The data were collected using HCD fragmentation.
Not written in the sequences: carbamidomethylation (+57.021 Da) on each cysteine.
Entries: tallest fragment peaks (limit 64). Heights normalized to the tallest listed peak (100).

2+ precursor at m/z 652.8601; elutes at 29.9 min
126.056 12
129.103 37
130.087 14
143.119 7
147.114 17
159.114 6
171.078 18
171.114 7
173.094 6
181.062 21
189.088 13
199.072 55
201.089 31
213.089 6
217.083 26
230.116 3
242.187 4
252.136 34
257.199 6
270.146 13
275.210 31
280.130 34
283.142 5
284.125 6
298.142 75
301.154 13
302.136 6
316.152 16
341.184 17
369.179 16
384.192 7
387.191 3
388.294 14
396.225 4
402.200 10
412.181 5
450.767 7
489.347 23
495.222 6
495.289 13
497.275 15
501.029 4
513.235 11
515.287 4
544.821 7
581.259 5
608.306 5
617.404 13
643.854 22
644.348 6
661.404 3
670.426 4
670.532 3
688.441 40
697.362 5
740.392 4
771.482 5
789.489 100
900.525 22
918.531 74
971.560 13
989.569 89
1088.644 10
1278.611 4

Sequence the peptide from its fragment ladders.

Precursor m/z 652.8601, charge 2+, neutral mass 1303.706 Da.

y series from the C-terminal end, starting value H2O + H+ (19.018):
y1 147.114: +128.096 = K
y2 275.210: +128.096 = K
y3 388.294: +113.084 = L/I
y4 489.347: +101.053 = T
y5 617.404: +128.057 = Q
y6 688.441: +71.037 = A
y7 789.489: +101.048 = T
y8 918.531: +129.042 = E
y9 989.569: +71.038 = A
y10 1088.644: +99.075 = V
Remainder from the last y ion to MH+: 216.07 = a gap, perhaps D + T, or E + S

With a proton (1.007) as the starting point, the b ladder from the N-terminus reads:
b2 217.083: +216.076 = a gap, perhaps D + T, or E + S
b3 316.152: +99.069 = V
b4 387.191: +71.039 = A

Partial sequence: <216.076>VAETAQTLKK. Mass does not tell L from I, so L stands for either.

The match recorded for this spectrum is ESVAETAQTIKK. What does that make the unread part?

Gap 216.076 -> ES (216.075)
Total: 1303.698 Da calculated, 1303.706 Da from the precursor.

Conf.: 99%
What each peak is: 129.103 y1-H2O, 130.087 y1-NH3, 143.119 int(VA-CO), 147.114 y1, 171.114 int(VA), 173.094 int(TA), 189.088 a2, 199.072 b2-H2O, 201.089 int(AE), 217.083 b2, 230.116 int(QT), 242.187 int(IK), 257.199 y2-H2O, 275.210 y2, 283.142 int(TAQ-H2O), 284.125 int(AET-H2O), 298.142 b3-H2O, 301.154 int(TAQ), 302.136 int(AET), 316.152 b3, 369.179 b4-H2O, 387.191 b4, 388.294 y3, 402.200 int(TAQT), 450.767 y8-H2O^2, 489.347 y4, 495.289 y9^2, 544.821 y10^2, 617.404 y5, 643.854 precursor-H2O^2, 644.348 precursor-NH3^2, 670.426 y6-H2O, 688.441 y6, 771.482 y7-H2O, 789.489 y7, 900.525 y8-H2O, 918.531 y8, 971.560 y9-H2O, 989.569 y9, 1088.644 y10